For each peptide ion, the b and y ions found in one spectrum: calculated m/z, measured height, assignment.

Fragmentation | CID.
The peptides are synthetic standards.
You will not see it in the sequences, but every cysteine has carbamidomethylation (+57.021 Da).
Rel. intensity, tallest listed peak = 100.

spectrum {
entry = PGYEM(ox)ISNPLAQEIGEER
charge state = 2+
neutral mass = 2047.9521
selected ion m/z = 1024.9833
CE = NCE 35
	1141.585 ... 100 [y(10)]
	1342.660 ... 46 [y(12)]
	908.382 ... 35 [b(8)]
	931.448 ... 32 [y(8)]
	1255.628 ... 29 [y(11)]
	860.411 ... 25 [y(7)]
	732.352 ... 20 [y(6)]
	490.226 ... 18 [y(4)]
	603.310 ... 15 [y(5)]
	707.307 ... 13 [b(6)]
	1559.741 ... 12 [b(14)]
	1455.744 ... 11 [y(13)]
	794.339 ... 11 [b(7)]
	1189.556 ... 11 [b(11)]
	1602.779 ... 9 [y(14)]
	447.187 ... 8 [b(4)]
	1118.519 ... 8 [b(10)]
	594.223 ... 8 [b(5)]
	1446.657 ... 8 [b(13)]
	1317.614 ... 7 [b(12)]
	1044.532 ... 5 [y(9)]
	304.162 ... 4 [y(2)]
	1745.805 ... 3 [b(16)]
	1874.848 ... 3 [b(17)]
	433.204 ... 2 [y(3)]
	1005.435 ... 2 [b(9)]
	318.145 ... 2 [b(3)]
	1731.822 ... 1 [y(15)]
	1616.762 ... 1 [b(15)]
	866.415 ... 1 [y(15)++]
	628.318 ... 1 [y(11)++]
	728.376 ... 1 [y(13)++]
	947.946 ... 1 [y(16)++]
	571.296 ... 1 [y(10)++]
	1951.907 ... 1 [y(17)]
}

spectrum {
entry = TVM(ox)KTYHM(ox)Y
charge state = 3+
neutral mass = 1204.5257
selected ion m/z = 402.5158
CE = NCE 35
	503.212 ... 100 [y(7)++]
	182.081 ... 37 [y(1)]
	512.733 ... 33 [b(8)++]
	552.746 ... 27 [y(8)++]
	348.159 ... 24 [b(3)]
	201.123 ... 13 [b(2)]
	329.117 ... 7 [y(2)]
	429.694 ... 4 [y(6)++]
	439.215 ... 3 [b(7)++]
	466.175 ... 3 [y(3)]
	629.239 ... 2 [y(4)]
	289.154 ... 2 [b(5)++]
	365.647 ... 2 [y(5)++]
	476.254 ... 2 [b(4)]
	730.286 ... 1 [y(5)]
	315.123 ... 1 [y(4)++]
	858.381 ... 1 [y(6)]
	740.365 ... 1 [b(6)]
	577.301 ... 1 [b(5)]
}

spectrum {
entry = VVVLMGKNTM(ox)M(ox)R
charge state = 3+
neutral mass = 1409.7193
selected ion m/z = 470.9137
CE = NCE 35
	606.799 ... 100 [y(10)++]
	557.264 ... 17 [y(9)++]
	500.722 ... 16 [y(8)++]
	199.144 ... 13 [b(2)]
	435.202 ... 13 [y(7)++]
	298.213 ... 6 [b(3)]
	542.337 ... 5 [b(5)]
	411.297 ... 4 [b(4)]
	656.333 ... 3 [y(11)++]
	342.644 ... 1 [y(5)++]
	175.119 ... 1 [y(1)]
	421.252 ... 1 [b(8)++]
	406.691 ... 1 [y(6)++]
	364.230 ... 1 [b(7)++]
	570.237 ... 1 [y(4)]
	684.280 ... 1 [y(5)]
	322.154 ... 1 [y(2)]
	812.375 ... 1 [y(6)]
	727.453 ... 1 [b(7)]
	235.099 ... 1 [y(3)++]
	545.293 ... 1 [b(10)++]
	285.622 ... 1 [y(4)++]
	841.496 ... 1 [b(8)]
}

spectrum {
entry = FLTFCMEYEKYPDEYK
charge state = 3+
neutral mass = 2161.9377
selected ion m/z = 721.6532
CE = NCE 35
	951.900 ... 100 [y(14)++]
	901.376 ... 19 [y(13)++]
	827.842 ... 11 [y(12)++]
	747.826 ... 5 [y(11)++]
	1008.442 ... 4 [y(15)++]
	1008.923 ... 4 [b(15)++]
	261.160 ... 4 [b(2)]
	651.298 ... 3 [y(5)]
	617.785 ... 3 [y(9)++]
	310.176 ... 3 [y(2)]
	362.207 ... 2 [b(3)]
	814.362 ... 2 [y(6)]
	439.219 ... 1 [y(3)]
	942.457 ... 1 [y(7)]
	927.392 ... 1 [b(14)++]
	471.732 ... 1 [y(7)++]
	756.831 ... 1 [b(11)++]
	407.685 ... 1 [y(6)++]
	862.870 ... 1 [b(13)++]
	682.306 ... 1 [y(10)++]
	929.390 ... 1 [b(7)]
	536.253 ... 1 [y(8)++]
	509.276 ... 1 [b(4)]
	1221.495 ... 1 [b(9)]
	554.246 ... 1 [y(4)]
	1071.499 ... 1 [y(8)]
	326.153 ... 1 [y(5)++]
	669.307 ... 1 [b(5)]
	675.299 ... 1 [b(10)++]
	800.347 ... 1 [b(6)]
	1349.590 ... 1 [b(10)]
	1512.654 ... 1 [b(11)]
	1363.605 ... 1 [y(10)]
	1092.453 ... 1 [b(8)]
	805.357 ... 1 [b(12)++]
	1494.646 ... 1 [y(11)]
	1234.563 ... 1 [y(9)]
}

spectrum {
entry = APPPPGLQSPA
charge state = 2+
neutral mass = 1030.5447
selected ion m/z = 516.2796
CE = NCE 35
	845.452 ... 100 [b(9)]
	758.420 ... 67 [b(8)]
	187.108 ... 52 [y(2)]
	274.140 ... 45 [y(3)]
	669.357 ... 26 [y(7)]
	363.203 ... 24 [b(4)]
	630.361 ... 15 [b(7)]
	402.198 ... 15 [y(4)]
	460.255 ... 10 [b(5)]
	766.409 ... 7 [y(8)]
	266.150 ... 6 [b(3)]
	863.462 ... 4 [y(9)]
	572.304 ... 3 [y(6)]
	169.097 ... 2 [b(2)]
	942.504 ... 1 [b(10)]
}